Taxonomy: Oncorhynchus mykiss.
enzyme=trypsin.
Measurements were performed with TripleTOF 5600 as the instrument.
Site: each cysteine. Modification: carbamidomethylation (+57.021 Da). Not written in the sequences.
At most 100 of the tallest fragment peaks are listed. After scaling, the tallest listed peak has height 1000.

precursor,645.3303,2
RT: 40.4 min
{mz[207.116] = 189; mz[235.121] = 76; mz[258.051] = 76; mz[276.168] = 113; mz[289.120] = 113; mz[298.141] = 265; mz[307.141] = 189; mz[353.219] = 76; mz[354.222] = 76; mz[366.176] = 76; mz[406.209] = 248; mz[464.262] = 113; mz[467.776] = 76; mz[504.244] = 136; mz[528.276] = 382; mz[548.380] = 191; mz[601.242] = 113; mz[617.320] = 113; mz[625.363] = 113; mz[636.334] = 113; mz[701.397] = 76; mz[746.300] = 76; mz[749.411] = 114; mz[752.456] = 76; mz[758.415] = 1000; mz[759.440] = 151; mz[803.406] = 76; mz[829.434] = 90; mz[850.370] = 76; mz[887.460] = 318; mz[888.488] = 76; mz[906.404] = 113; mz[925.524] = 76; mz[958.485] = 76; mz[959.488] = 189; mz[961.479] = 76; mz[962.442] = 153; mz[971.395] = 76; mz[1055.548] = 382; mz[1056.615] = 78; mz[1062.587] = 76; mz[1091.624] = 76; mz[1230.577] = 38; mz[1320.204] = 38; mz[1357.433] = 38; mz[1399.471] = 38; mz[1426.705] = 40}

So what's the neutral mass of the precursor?
The value is 1288.646 Da, the product of (m/z − 1.00728) and 2.

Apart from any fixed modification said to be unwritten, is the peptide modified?
No, none.

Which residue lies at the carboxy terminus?
Lysine [K].

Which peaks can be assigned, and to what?
y2 +CK = 307.141 | y3 +V = 406.209 | y7 = 758.415 | y8 +E = 887.460 | y10 +PA = 1055.548 | y10++ = 528.276

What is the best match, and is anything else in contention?
1) AYPAEPVGVVCK | 99%

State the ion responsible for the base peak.
m/z: 758.415 | Ion: y7 | Description: the last 7 residues (PVGVVCK), charge 1+

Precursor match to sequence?
From the calculated m/z, 645.3316, an error of -1.9 ppm follows.

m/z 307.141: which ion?
You are looking at y2 at m/z 307.141, which corresponds to the last 2 residues (CK), charge 1+.